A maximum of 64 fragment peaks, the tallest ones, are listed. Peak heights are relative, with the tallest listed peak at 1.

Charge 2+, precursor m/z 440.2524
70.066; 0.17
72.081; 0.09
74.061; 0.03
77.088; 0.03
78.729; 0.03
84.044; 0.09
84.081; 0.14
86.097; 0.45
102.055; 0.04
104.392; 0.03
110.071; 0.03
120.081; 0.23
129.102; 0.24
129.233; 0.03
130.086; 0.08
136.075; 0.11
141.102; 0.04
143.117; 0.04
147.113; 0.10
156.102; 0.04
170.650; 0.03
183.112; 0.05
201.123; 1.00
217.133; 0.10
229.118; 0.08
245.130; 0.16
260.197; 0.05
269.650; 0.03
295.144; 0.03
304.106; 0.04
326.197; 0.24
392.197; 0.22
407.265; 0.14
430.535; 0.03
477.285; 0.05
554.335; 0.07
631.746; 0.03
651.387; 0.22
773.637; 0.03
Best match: DIPFFLK
Confidence: confident, 98%
Lower-ranked matches: none in contention
Chemical formula: C45H66N8O10; Theoretical neutral mass: 878.4902 Da; Error: +0.1 ppm; Intensity explained: 80%; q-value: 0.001; Precursor neutral mass: 878.490 Da; Order taken from the database: D1-I2
Peak annotations: 201.123 [a2]; 86.097 [Imm-L/I]; 326.197 [y5²⁺]; 129.102 [y1-H2O]; 120.081 [Imm-F]; 392.197 [internal PFF]; 651.387 [y5]; 70.066 [Imm-P]; 245.130 [internal PF]; 84.081 [Imm-K-NH3]; 407.265 [y3]; 217.133 [internal PF-CO]; 147.113 [y1]; 130.086 [y1-NH3]; 229.118 [b2]; 554.335 [y4]; 260.197 [y2]; 295.144 [internal FF]

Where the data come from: The sample was sourced from Maribacter sp. MAR_2009_72. Recorded for this sample: strain: MAR_2009_72 (DSM 29384); material: cells; medium: HaHa_100V with 0.3 g/L casamino acids; treatment: galactose; dose: 2 g/L; time: harvest at OD600 0.25. The digestion used trypsin. Instrument = Q Exactive HF; fragmentation = HCD.